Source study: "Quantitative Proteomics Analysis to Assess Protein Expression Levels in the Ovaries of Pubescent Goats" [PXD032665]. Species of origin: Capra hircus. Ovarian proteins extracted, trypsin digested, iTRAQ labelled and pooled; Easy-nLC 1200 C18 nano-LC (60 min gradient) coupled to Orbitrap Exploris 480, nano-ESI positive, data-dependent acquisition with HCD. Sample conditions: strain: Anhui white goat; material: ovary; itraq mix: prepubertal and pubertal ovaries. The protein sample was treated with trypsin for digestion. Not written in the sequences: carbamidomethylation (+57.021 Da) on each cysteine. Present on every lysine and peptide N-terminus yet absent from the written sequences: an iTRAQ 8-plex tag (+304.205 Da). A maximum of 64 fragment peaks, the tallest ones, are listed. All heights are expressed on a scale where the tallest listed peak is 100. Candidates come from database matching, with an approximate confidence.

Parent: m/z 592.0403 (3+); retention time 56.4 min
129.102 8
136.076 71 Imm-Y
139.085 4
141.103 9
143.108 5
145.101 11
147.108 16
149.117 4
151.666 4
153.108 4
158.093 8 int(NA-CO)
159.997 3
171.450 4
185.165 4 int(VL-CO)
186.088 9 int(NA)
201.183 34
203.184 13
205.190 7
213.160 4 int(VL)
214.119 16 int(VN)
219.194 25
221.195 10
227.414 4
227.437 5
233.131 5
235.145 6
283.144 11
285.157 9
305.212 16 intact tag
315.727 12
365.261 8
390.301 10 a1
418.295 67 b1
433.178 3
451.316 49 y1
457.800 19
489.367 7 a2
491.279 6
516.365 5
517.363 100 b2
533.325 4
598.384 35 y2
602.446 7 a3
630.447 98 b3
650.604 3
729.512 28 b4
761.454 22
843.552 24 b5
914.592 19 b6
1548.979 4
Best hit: LVLVNAVYFK [0.99]
Precursor error: -1.3 ppm
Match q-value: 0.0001